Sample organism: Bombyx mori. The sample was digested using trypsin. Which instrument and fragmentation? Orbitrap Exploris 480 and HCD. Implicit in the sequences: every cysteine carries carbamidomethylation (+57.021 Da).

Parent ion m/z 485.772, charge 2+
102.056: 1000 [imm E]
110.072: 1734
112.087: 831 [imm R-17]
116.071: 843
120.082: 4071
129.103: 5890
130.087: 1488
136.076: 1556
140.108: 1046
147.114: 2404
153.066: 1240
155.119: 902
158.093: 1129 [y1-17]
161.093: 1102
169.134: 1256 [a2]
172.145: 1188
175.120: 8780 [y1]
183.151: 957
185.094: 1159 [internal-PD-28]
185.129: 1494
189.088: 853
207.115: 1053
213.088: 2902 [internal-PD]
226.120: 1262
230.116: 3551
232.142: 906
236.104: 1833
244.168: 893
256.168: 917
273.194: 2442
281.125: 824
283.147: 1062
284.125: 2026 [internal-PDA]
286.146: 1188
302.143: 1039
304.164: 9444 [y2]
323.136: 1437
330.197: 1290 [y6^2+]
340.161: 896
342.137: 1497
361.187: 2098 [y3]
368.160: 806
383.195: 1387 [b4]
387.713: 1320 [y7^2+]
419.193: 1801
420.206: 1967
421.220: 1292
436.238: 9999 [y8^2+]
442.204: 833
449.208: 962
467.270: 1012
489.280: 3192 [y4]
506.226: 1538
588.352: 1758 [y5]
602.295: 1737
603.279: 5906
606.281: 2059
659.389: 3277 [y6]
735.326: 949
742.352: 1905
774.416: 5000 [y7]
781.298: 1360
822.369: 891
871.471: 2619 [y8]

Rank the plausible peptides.
VPDAVKGER
Confidence: 99%

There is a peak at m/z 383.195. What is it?
The m/z 383.195 peak is b4, meaning the first 4 residues (VPDA), charge 1+.

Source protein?
Heat shock protein 22.6 (Hsp22.6, B9VTS8), residues 147 to 155; number of other genes with the same peptide: 3.

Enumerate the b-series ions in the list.
b4.